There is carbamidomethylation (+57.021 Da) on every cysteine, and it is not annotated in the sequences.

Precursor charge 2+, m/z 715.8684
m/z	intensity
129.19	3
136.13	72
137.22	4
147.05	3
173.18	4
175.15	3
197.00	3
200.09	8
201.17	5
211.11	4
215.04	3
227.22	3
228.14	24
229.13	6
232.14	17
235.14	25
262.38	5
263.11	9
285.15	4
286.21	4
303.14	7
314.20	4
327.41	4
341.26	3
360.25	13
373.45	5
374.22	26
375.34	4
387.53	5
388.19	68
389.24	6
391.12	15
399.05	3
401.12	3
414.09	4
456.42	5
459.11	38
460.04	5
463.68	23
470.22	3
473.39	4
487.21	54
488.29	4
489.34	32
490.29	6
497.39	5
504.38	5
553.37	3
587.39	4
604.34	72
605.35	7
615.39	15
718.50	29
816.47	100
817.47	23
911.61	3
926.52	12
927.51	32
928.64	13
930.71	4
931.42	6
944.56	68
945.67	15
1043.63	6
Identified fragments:
136.13,Y immonium
175.15,y1
215.04,y2-NH3
232.14,y2
285.15,y3-H2O
303.14,y3
360.25,a3
374.22,y4
375.34,y4 13C
388.19,b3
389.24,b3 13C
463.68,y9-H2O²⁺
470.22,b4-NH3
487.21,b4
488.29,b4 13C
489.34,y5
490.29,y5 13C
587.39,a5
604.34,y6
605.35,y6 13C
615.39,b5
816.47,y8
817.47,y8 13C
926.52,y9-H2O
927.51,y9-NH3
928.64,y9-NH3 13C
944.56,y9
945.67,y9 13C
1043.63,y10
Possible peptides:
1. [Gln->pyro-Glu]-QIYVQVIDDAAGR 99%
PTMs: cyclisation to pyroglutamate on the N-terminus; Molecular formula: C63H99N17O21; Calculated monoisotopic mass: 1429.7201 Da; Precursor error: +1.5 ppm; Share of listed intensity explained: 73%; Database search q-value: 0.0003; Source protein: Large ribosomal subunit protein uL18 (rplR, A9W4S4); Residues: 37-49; Protein's organism: Methylorubrum extorquens; Observed mass: 1429.722 Da; Residues the ladder does not order: Q1-Y3, V6-I7

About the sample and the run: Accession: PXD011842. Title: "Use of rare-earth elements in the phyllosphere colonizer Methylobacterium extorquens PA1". This one is from Methylorubrum extorquens PA1. Sample conditions: strain: PA1; material: bacterial cells. Proteins were proteolysed with trypsin. Mass spectrometer Orbitrap Fusion, fragmentation HCD. Expect fragment mass errors of up to 0.5 m/z.